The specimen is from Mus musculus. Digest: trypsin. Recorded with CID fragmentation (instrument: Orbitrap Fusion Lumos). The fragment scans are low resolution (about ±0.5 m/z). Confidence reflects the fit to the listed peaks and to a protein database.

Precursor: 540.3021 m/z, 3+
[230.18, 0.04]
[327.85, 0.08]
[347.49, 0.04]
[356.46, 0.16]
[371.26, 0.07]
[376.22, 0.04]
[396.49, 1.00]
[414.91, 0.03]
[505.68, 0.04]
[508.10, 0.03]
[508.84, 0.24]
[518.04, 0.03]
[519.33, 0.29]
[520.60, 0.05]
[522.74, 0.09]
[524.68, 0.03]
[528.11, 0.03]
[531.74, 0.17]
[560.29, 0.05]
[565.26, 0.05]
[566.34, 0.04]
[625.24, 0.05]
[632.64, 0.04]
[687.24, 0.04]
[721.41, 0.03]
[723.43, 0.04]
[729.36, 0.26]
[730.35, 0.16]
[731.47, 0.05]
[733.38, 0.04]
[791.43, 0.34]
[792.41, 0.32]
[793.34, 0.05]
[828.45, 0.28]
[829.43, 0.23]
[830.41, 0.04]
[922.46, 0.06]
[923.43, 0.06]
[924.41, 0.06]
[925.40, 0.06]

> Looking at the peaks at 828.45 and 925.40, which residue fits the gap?
Gap 96.95: proline (P), residue mass 97.05.

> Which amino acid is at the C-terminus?
R = arginine.

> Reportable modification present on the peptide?
Yes, a TMT 6/10/11-plex tag on the N-terminus.

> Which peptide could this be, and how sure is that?
(+229.16)-LQNSGVPEGHPVR (98%)

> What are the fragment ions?
- y3, 371.26
- y5, 565.26
- y7, 791.43
- y7²⁺, 396.49
- b5, 729.36
- b6, 828.45
- b6²⁺, 414.91
- b7, 925.40
- y10-H2O²⁺, 508.84

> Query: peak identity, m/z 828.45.
m/z 828.45 is labelled b6, which refers to the first 6 residues (LQNSGV), charge 1+.